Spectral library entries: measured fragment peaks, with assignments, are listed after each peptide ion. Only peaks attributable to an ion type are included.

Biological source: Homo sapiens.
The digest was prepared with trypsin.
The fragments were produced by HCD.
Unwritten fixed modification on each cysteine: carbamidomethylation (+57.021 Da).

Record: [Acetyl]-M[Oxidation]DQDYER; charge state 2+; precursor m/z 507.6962
(136.076;3) <Imm-Y>
(158.092;2) <y1-NH3+>
(162.058;9) <a1+>
(175.119;18) <y1+>
(190.053;62) <b1+>
(241.082;3) <b2-CH4SO+>
(244.092;9) <int(DQ)>
(286.151;2) <y2-H2O+>
(287.133;2) <y2-NH3+>
(304.161;8) <y2+>
(305.080;2) <b2+>
(346.652;2) <y5-H2O++>
(359.119;6) <int(DQD)>
(369.140;2) <b3-CH4SO+>
(450.198;2) <y3-NH3+>
(475.695;19) <p-CH4SO++>
(484.164;3) <b4-CH4SO+>
(498.689;2) <p-H2O++>
(565.223;2) <y4-NH3+>
(582.251;27) <y4+>
(692.299;3) <y5-H2O+>
(693.283;12) <y5-NH3+>
(710.309;28) <y5+>
(807.326;5) <y6-H2O+>
(808.312;8) <y6-NH3+>
(825.336;100) <y6+>
Assignment confidence: 0.99